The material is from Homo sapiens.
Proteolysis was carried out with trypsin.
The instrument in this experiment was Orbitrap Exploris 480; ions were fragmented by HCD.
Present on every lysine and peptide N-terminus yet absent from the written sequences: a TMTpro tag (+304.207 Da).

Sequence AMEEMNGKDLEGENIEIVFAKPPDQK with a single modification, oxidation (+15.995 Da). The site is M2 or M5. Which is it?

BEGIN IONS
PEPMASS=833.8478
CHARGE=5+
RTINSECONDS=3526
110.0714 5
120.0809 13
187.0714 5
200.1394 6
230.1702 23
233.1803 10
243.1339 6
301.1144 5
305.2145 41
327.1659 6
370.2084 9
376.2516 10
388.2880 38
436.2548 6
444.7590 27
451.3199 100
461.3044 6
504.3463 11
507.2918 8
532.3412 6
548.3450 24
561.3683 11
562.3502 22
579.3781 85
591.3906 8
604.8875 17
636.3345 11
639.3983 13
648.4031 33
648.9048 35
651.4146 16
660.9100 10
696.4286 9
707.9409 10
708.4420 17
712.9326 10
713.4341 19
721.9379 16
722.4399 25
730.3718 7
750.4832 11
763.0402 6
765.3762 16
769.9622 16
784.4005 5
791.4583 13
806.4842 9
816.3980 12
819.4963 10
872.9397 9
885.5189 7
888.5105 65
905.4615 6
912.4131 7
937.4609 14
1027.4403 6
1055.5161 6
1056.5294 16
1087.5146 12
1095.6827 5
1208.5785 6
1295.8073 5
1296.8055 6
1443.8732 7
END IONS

The ions b2+ at 507.2918, b3+ at 636.3345 and b4+ at 765.3762 fit M5 and not M2. Site = M5; peptide = AMEEM[+15.9949]NGKDLEGENIEIVFAKPPDQK.

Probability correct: 99%
Matched peaks: F immonium = 120.0809, EG internal = 187.0714, LE internal = 243.1339, GEN internal = 301.1144, whole tag = 305.2145, b1+ = 376.2516, y5++ = 444.7590, y1+ = 451.3199, AK internal = 504.3463, b2+ = 507.2918, y2-H2O+ = 561.3683, y2-NH3+ = 562.3502, y2+ = 579.3781, b3+ = 636.3345, FAK internal = 651.4146, y6++ = 660.9100, y7++ = 696.4286, VFAK internal = 750.4832, b4+ = 765.3762, y8++ = 769.9622, y4+ = 791.4583, y9++ = 819.4963, y5+ = 888.5105, b5+ = 912.4131